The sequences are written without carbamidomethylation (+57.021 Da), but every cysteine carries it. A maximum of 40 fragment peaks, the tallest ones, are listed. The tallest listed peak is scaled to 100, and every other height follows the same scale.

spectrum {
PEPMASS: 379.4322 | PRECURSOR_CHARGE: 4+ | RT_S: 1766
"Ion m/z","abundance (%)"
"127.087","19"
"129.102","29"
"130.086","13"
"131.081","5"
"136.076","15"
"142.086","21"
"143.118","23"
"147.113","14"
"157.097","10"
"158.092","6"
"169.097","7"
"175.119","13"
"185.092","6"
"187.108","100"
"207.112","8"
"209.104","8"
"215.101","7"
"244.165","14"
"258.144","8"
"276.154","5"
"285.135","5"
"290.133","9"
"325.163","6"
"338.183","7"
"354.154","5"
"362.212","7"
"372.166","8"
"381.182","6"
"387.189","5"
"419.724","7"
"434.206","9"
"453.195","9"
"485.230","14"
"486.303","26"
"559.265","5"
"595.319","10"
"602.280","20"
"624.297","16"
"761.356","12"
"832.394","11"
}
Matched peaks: 187.108 = a2+, 129.102 = y1-H2O+, 602.280 = y10++, 624.297 = y5+, 136.076 = imm. Y, 147.113 = y1+, 485.230 = y8++, 130.086 = y1-NH3+, 761.356 = y6+, 832.394 = y7+, 157.097 = internal PS-CO, 434.206 = y11+++, 258.144 = y2-H2O+, 372.166 = internal SFH, 209.104 = internal HA, 215.101 = b2+, 381.182 = y6++, 185.092 = internal PS, 276.154 = y2+, 354.154 = internal SFH-H2O, 285.135 = internal FH, 387.189 = y3-NH3+
Candidate: DVPSFHAHGYQEK (99%)
Calculated mass: 1513.6950 Da; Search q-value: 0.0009; Protein match: Beta-crystallin B2 (CRYBB2, P43320); Position in protein: 128-140; Observed mass: 1513.700 Da; Order not fixed by the main ion series: D1-V2, S4-F5, G9-Q11

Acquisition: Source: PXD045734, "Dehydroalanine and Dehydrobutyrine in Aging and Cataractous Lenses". The material is from Homo sapiens. Experimental condition: material: lens fiber cells; extract: urea-insoluble fraction; lens region: inner nucleus. The digest was prepared with trypsin. These are HCD spectra acquired on Q Exactive.